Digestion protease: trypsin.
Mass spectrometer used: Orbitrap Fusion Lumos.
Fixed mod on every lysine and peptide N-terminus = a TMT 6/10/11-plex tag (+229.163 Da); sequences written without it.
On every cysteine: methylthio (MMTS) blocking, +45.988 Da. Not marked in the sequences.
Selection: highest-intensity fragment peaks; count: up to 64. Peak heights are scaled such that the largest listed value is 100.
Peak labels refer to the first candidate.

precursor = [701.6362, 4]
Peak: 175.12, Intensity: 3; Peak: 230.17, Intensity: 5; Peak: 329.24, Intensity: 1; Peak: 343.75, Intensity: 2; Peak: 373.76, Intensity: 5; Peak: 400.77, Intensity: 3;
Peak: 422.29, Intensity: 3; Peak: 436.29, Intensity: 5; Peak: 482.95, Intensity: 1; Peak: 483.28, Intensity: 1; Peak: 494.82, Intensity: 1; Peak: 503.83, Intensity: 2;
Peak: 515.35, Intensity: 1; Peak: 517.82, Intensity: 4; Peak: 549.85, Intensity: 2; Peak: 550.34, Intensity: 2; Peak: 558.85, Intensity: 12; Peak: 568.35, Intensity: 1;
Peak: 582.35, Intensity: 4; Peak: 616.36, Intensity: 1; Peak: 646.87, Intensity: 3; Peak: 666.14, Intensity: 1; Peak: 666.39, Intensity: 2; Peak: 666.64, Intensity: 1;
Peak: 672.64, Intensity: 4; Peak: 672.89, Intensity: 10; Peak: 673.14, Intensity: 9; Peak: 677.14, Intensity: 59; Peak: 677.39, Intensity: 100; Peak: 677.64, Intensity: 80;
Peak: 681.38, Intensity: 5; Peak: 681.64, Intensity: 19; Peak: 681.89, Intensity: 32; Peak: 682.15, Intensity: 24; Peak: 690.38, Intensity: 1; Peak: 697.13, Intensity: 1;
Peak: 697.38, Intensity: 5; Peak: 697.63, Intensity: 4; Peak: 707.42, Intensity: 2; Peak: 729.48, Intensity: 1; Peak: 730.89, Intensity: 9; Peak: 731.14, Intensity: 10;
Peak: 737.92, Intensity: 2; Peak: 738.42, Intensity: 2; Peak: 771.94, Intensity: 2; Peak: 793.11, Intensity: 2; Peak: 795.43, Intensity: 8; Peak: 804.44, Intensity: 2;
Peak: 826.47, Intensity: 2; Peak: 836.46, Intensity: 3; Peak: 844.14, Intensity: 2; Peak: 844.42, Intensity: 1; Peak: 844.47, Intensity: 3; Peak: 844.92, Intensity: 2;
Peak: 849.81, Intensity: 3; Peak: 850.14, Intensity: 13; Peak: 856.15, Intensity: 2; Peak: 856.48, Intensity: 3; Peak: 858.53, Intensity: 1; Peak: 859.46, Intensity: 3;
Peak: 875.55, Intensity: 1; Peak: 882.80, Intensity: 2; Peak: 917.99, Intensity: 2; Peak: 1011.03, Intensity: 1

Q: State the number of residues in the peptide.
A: A total of 17 residues.

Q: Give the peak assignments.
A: 175.12 y1, 373.76 y4^2, 875.55 y5, 494.82 y6^2, 558.85 y7^2, 616.36 y8^2, 329.24 b1, 343.75 b2^2, 400.77 b3^2, 436.29 b4^2, 517.82 b5^2, 582.35 b6^2, 646.87 b7^2, 844.42 b10^2, 515.35 y2-NH3, 729.48 y4-NH3, 858.53 y5-NH3, 549.85 y7-H2O^2, 550.34 y7-NH3^2, 707.42 y10-H3PO4^2, 771.94 y11-H3PO4^2, 836.46 y12-H3PO4^2, 917.99 y13-H3PO4^2, 681.38 b8-H3PO4^2, 737.92 b9-H3PO4^2, 795.43 b10-H3PO4^2, 859.46 b11-H3PO4^2, 677.14 precursor-H3PO4^4, 697.13 precursor-H2O^4, 697.38 precursor-NH3^4, 230.17 tag ion, 677.39 precursor-H3PO4^4 13C, 677.64 precursor-H3PO4^4 13C2, 697.63 precursor-NH3^4 13C, 738.42 b9-H3PO4^2 13C, 844.92 b10^2 13C

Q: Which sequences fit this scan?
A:
1) VKNAYEES(ph)LDQLETLKR - near certain, 99%